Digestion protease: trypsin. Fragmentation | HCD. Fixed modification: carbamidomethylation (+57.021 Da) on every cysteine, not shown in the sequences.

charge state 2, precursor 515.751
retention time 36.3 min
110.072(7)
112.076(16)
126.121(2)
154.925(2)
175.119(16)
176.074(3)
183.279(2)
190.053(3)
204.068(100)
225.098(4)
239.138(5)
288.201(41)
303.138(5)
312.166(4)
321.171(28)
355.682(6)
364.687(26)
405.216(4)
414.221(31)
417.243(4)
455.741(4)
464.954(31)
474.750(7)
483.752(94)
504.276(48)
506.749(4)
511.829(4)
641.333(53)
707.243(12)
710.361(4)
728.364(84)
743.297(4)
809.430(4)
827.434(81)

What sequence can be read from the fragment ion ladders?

The precursor's neutral mass is 1029.487 Da, given m/z 515.751 and charge 2+.

y series, C-terminal end first, starting from the mass of water plus a proton (19.018):
y1 175.119: +156.101 = R
y2 288.201: +113.082 = L/I
y3 417.243: +129.042 = E
y4 504.276: +87.033 = S
y5 641.333: +137.057 = H
y6 728.364: +87.031 = S
Intact peptide (MH+) less the final y ion: 302.13 = residues not identified by this step

We read the b series from the N-terminus, starting from a proton (1.007):
b1 190.053: +189.046 = M(+15.99) with the terminal +42.01
b2 303.138: +113.085 = L/I
b? 743.297: +440.159 = residues not identified by this step
From the last b ion to the whole peptide (MH+ - H2O): 269.19 = a gap consistent with L/I + R

Match = [+42.0106]-M[+15.9949]ISHSELR, mass (calc.) = 1029.491 Da. Telling L from I takes more than these masses.

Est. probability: 0.99
Fragment assignments: 110.072 imm. H | 175.119 y1 | 190.053 b1 | 225.098 internal SH | 239.138 b2-CH4SO | 288.201 y2 | 303.138 b2 | 312.166 y5-H2O²⁺ | 321.171 y5²⁺ | 355.682 y6-H2O²⁺ | 364.687 y6²⁺ | 417.243 y3 | 483.752 parent-CH4SO²⁺ | 504.276 y4 | 506.749 parent-H2O²⁺ | 641.333 y5 | 710.361 y6-H2O | 728.364 y6 | 743.297 b6